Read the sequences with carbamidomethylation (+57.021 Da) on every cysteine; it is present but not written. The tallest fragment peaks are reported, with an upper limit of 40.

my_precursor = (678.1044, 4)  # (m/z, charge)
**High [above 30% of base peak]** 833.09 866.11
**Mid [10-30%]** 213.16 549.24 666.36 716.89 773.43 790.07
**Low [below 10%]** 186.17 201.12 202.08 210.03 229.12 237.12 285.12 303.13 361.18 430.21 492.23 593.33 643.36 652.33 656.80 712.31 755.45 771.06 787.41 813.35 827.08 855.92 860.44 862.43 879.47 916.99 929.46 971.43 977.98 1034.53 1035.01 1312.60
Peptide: IVEGSRLPFGGKRPPFGTTYGMGER
Probability: 99%
Formula: C121H189N35O34S
Calculated monoisotopic mass: 2708.3857 Da
Intensity explained: 76%
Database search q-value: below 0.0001
Protein match: Uncharacterized protein (LtaPh_1612200, A0A640KCQ4)
Taxon: Leishmania tarentolae
Observed mass: 2708.388 Da
Peak annotations: y3 (361.18) | y4 (492.23) | y5 (549.24) | y6 (712.31) | y7 (813.35) | y9 (971.43) | y12 (1312.60) | y12++ (656.80) | y16++ (855.92) | y17++ (929.46) | y18++ (977.98) | y18+++ (652.33) | y19++ (1034.53) | y21+++ (771.06) | y22+++ (790.07) | y23+++ (833.09) | y24+++ (866.11) | b2 (213.16) | b7 (755.45) | internal VE-CO (201.12) | internal VE (229.12) | internal EGSR (430.21)

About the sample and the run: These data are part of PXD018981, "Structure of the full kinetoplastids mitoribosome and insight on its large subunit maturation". Organisms in this study: Leishmania tarentolae and Trypanosoma cruzi cruzi. Proteins precipitated in cold ammonium acetate/methanol, digested with trypsin, analysed by nanoLC-MS/MS on a Q Exactive Plus with EASY-nanoLC 1000, label-free. Peptides were generated by digestion with trypsin. Precursors were fragmented using HCD.